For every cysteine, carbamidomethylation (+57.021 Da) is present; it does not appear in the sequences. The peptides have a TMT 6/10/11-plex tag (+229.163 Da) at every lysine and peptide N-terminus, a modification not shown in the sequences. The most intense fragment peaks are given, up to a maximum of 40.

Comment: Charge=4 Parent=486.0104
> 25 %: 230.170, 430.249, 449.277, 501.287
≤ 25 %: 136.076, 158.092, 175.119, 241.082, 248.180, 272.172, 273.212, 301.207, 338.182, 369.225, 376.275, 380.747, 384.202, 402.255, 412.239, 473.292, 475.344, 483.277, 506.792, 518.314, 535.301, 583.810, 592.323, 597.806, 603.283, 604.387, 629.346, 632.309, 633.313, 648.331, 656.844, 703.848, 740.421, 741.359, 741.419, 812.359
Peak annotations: y1 (376.275); y2 (475.344); y3 (604.387); y4 2+ (380.747); y5 2+ (449.277); y6 2+ (506.792); y7 2+ (535.301); y8 2+ (592.323); y9 2+ (656.844); b1 (301.207); b2 (430.249); b3 (501.287); b4 (629.346); y8-NH3 2+ (583.810); y9-NH3 2+ (648.331); b2-H2O (412.239); b3-H2O (483.277); b5-NH3 (741.359); a1 (273.212); a2 (402.255); a3 (473.292); intact tag (230.170)
Candidate peptides:
1. AEAQENGDHREVK, 99%
Taxon: Homo sapiens
Measured neutral mass: 1940.012 Da

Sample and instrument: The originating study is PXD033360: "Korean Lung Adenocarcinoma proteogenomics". The biological source of the sample is Homo sapiens. Proteins were subjected to digestion with trypsin. Setup: Q Exactive, HCD.